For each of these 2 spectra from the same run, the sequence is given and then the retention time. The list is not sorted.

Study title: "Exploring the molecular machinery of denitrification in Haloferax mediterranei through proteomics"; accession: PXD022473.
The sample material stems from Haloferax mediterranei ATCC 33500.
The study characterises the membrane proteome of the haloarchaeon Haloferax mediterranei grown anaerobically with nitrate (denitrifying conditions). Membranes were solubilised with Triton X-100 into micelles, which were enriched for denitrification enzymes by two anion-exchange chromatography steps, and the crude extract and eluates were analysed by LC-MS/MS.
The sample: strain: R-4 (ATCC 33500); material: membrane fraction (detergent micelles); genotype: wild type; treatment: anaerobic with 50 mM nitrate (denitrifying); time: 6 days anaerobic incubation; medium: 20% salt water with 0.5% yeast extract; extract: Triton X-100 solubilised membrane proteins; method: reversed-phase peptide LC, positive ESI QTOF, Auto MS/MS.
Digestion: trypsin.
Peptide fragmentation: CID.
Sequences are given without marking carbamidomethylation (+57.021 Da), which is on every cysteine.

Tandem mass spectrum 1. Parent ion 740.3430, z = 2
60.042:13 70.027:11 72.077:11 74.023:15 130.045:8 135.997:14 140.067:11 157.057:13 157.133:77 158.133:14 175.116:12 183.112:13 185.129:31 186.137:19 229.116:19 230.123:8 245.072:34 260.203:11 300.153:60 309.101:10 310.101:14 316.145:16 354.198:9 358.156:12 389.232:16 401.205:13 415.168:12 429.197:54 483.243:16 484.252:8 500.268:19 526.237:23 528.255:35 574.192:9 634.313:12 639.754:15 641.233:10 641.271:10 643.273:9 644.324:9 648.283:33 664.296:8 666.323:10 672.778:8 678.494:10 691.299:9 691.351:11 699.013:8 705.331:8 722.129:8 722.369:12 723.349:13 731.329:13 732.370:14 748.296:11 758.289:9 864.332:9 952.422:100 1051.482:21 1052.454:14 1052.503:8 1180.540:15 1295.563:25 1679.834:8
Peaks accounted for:
mz,ion
952.422,y8
157.133,a2
300.153,b3
429.197,b4
648.283,y11^2
185.129,b2
1295.563,y11
1051.482,y9
229.116,internal LD
500.268,y4-H2O
389.232,y3
1180.540,y10
731.329,precursor-H2O^2
722.369,y6
Interpretation: ALDEVN(+0.98)DGFEELK - 0.85
RT (min): 60.2

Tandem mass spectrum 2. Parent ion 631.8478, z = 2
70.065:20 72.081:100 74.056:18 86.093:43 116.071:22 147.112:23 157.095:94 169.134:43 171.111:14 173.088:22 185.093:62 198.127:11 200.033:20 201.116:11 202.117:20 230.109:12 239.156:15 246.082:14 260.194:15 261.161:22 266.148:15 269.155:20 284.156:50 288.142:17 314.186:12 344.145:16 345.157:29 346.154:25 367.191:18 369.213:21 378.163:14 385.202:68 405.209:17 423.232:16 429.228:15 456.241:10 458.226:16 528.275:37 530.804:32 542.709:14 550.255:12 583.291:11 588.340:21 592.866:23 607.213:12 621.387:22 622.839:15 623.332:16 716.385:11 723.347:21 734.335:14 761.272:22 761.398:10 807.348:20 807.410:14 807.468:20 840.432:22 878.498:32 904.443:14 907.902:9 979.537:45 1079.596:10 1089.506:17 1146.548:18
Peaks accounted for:
mz,ion
72.081,immonium V
157.095,a2
385.202,b4
185.093,b2
284.156,b3
979.537,y9
86.093,immonium L/I
530.804,y10-H2O^2
878.498,y8
147.112,y1
621.387,y5
840.432,b9
369.213,internal PVTA
723.347,b8-H2O
588.340,y11^2
70.065,immonium P
807.468,y7
367.191,b4-H2O
623.332,precursor-NH3^2
622.839,precursor-H2O^2
260.194,y2
266.148,b3-H2O
171.111,internal AV
456.241,b5
Interpretation: SPVTADAVVYIK - 0.99
RT (min): 59.2